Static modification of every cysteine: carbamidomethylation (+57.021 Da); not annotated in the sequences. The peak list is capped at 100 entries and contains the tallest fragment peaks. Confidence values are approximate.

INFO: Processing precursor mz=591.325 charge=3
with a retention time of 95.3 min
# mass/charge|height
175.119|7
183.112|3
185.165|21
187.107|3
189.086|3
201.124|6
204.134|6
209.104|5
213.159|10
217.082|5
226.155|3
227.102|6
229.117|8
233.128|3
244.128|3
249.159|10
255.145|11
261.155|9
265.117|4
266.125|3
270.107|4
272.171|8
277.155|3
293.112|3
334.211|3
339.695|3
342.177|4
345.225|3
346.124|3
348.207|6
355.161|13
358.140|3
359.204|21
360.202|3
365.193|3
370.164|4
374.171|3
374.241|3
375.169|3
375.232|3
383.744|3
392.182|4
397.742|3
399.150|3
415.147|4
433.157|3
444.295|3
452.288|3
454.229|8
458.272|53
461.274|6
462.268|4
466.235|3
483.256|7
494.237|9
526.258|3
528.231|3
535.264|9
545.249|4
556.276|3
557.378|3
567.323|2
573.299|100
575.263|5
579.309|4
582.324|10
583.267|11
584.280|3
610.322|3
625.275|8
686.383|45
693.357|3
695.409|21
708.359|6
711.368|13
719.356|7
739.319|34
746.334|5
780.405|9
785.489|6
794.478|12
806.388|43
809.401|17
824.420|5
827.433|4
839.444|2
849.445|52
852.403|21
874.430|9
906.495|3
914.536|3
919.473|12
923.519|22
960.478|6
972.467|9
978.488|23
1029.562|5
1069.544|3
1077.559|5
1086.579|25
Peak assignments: 175.119 y1 +R | 272.171 y2 +P | 359.204 y3 +S | 458.272 y4 +V | 573.299 y5 +D | 686.383 y6 +I | 849.445 y7 +Y | 978.488 y8 +E | 1077.559 y9 +V | 780.405 y13++ | 213.159 b2 +LV | 695.409 b6 | 348.207 b6++ | 794.478 b7 +V | 397.742 b7++ | 923.519 b8 +E | 462.268 b8++ | 1086.579 b9 +Y | 255.145 y2-NH3 | 342.177 y3-NH3 | 556.276 y5-NH3 | 960.478 y8-H2O | 339.695 b6-NH3++ | 906.495 b8-NH3 | 185.165 a2 | 187.107 int. VS | 201.124 int. VE-CO | 226.155 int. KP | 227.102 int. PE | 229.117 int. VE | 249.159 int. YI-CO | 265.117 int. EY-CO | 277.155 int. YI | 293.112 int. EY | 355.161 int. PEQ | 374.171 int. VEY-H2O | 392.182 int. VEY | 454.229 int. PEQV | 483.256 int. KPEQ | 746.334 int. PEQVEY
Shortlist:
1. LVKPEQVEYIDVSPR 0.99
Mods: none
Monoisotopic mass: 1770.9516 Da
Matched intensity: 60%
Observed mass: 1770.953 Da
Further peaks fit a co-eluting peptide: NPYTEDFLGK [z=2] - 204.134 y2 | 579.309 y5 | 708.359 y6 | 809.401 y7 | 972.467 y8

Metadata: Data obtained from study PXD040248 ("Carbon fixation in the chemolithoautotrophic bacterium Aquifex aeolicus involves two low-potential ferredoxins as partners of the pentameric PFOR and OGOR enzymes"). Organism: Aquifex aeolicus. Sample details: strain: VF5; material: cells; medium: SME mineral medium with thiosulfate under H2/CO2; time: late exponential phase; extract: total protein extract (5% SDS), S-Trap digestion. The digesting enzyme was trypsin. Spectra were acquired by HCD fragmentation; the instrument was Q Exactive.